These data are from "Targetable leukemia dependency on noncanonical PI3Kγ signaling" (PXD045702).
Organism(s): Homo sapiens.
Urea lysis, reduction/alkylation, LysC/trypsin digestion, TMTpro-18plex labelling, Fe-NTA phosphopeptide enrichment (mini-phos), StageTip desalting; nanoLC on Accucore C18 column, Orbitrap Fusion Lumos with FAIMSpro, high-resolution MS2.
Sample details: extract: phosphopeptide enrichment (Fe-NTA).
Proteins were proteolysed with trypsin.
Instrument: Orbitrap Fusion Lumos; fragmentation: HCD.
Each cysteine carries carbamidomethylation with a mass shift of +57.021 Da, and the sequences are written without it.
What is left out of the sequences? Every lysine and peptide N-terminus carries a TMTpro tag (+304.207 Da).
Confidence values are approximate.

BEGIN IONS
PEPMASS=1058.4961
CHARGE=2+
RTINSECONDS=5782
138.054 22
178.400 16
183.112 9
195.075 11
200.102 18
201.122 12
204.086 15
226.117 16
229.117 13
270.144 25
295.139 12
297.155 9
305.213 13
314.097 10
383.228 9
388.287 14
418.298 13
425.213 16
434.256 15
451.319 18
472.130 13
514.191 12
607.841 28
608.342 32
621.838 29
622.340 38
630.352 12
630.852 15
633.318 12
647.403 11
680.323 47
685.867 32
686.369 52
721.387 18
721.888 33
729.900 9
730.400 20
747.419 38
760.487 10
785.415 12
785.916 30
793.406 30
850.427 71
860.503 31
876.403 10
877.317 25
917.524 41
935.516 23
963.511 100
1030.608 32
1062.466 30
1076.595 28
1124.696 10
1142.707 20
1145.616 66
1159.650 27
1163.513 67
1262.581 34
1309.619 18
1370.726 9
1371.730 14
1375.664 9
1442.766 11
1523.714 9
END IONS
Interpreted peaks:
297.155  int(PQA)
305.213  whole tag
425.213  int(PQAQ)
434.256  b1
680.323  b3
793.406  b4
850.427  b5
935.516  a6
963.511  b6
1076.595  b7
1145.616  b8-H3PO4
1370.726  b10-H3PO4
1371.730  b10-H3PO4 isotope
Peptide candidates: {"EMDLGLLS[Phospho]PQAQVEDS": "99%"}
Elemental formula: C80[13C]7H144N19[15N]2O35PS; Calculated mass: 2114.9768 Da; Mass error: +0.4 ppm; Share of listed intensity explained: 29%; Backbone bonds with an ion: 6 of 15; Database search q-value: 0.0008; Protein: Receptor-type tyrosine-protein kinase FLT3 (FLT3, P36888); Protein's organism: Homo sapiens; Residues the ladder does not order: M2-D3, S8-S16